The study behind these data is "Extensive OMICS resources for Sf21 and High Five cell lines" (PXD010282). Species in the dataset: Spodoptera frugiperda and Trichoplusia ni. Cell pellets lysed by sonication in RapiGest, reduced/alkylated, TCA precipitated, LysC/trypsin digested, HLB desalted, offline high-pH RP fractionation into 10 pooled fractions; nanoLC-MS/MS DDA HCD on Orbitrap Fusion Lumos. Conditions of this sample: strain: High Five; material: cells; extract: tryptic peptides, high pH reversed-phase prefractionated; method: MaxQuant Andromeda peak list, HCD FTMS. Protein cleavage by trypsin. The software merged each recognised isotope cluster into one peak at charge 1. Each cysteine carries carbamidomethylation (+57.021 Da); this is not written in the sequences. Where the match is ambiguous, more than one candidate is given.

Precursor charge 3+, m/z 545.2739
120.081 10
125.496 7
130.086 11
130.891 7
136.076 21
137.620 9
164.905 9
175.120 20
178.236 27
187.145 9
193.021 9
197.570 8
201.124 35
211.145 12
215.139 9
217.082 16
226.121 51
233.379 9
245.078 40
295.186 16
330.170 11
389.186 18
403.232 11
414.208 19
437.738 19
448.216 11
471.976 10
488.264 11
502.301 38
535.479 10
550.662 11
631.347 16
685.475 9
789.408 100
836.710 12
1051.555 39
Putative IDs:
1) DEIPQYVSAEVIDR (99%)
Modifications: none
Formula: C71H112N18O26
Theoretical neutral mass: 1632.7995 Da
Precursor error: +0.2 ppm
Cleavages seen: 7 of 13
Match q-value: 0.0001
Order not shown by the fragments: D1-E2, I3-Q5, Y6-V7, S8-A9, I12-D13
Ion assignments:
mz,ion
136.076,immonium Y
175.120,y1
211.145,internal IP
217.082,a2
226.121,internal PQ
245.078,b2
330.170,a3
389.186,internal PQY
403.232,y3
502.301,y4
631.347,y5
789.408,y7
1051.555,y9